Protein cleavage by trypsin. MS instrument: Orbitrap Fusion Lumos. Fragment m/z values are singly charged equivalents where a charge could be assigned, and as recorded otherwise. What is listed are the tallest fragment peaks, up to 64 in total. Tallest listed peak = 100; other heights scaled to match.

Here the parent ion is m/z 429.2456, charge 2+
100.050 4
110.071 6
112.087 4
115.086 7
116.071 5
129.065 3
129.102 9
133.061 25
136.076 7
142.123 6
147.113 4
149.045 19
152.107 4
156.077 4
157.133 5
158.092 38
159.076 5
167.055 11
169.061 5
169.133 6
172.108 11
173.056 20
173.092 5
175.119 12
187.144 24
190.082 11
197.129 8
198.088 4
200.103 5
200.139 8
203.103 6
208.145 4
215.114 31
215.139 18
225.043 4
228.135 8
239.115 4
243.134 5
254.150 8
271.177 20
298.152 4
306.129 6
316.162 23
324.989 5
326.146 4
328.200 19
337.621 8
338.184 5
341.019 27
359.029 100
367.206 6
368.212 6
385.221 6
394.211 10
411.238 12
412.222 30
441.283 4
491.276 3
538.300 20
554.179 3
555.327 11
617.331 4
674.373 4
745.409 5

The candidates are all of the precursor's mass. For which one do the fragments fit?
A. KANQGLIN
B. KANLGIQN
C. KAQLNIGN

C = KAQLNIGN. For the b and y ions, the match counts are 2 for A, 2 for B and 6 for C.

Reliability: 99%
Ions assigned: 133.061 y1, 173.056 y2-NH3, 190.082 y2, 200.139 b2, 328.200 b3, 441.283 b4, 538.300 b5-NH3, 555.327 b5